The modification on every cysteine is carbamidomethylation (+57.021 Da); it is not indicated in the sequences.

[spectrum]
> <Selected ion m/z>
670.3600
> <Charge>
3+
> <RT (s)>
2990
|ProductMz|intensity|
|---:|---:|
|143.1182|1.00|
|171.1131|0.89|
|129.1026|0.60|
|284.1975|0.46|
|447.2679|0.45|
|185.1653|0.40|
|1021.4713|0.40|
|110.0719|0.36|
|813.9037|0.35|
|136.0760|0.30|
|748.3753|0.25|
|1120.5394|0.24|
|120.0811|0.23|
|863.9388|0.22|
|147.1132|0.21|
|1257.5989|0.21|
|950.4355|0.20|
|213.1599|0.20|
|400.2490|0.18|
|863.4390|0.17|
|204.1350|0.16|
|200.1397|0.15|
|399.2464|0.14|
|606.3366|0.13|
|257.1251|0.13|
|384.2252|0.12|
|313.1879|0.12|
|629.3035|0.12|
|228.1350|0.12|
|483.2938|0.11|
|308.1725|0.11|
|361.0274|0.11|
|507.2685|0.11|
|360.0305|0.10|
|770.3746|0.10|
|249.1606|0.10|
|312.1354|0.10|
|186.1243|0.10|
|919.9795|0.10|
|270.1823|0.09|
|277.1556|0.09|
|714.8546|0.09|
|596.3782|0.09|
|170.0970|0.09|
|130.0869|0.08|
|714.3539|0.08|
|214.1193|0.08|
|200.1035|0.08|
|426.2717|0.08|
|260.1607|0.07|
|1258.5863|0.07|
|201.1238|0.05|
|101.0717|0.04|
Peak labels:
- y1, 147.1132
- y2, 204.1350
- y4, 447.2679
- y6, 748.3753
- y8, 950.4355
- y9, 1021.4713
- y10, 1120.5394
- y11, 1257.5989
- y11^2, 629.3035
- y13^2, 714.3539
- y15^2, 813.9037
- y16^2, 863.4390
- y17^2, 919.9795
- b2, 171.1131
- b3, 284.1975
- y1-H2O, 129.1026
- y1-NH3, 130.0869
- y2-H2O, 186.1243
- a2, 143.1182
- internal VL-CO, 185.1653
- internal AQ, 200.1035
- internal VL, 213.1599
- internal AQG, 257.1251
- internal GLH, 308.1725
- imm. Q, 101.0717
- imm. H, 110.0719
- y13^2 isotope, 714.8546
- y16^2 isotope, 863.9388
Call: AVLVAQGLHVASDWDSRGK - 0.99
PTMs: none
Chemical formula: C88H141N27O27
Calculated mass: 2008.0490 Da
Error: +4.5 ppm
Cleavages seen: 12 of 18
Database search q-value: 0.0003
Protein match: Secreted phosphoprotein 1 (SPP1, F7AYC1)
Order not shown by the fragments: A1-V2, A5-Q6, G7-L8, S12-D13, W14-D15, S16-R17

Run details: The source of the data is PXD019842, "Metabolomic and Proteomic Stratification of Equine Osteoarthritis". Source species: Equus caballus. Sample details: material: synovial fluid; extract: ProteoMiner depleted. Digestion was done with trypsin. Acquisition instrument: Q Exactive.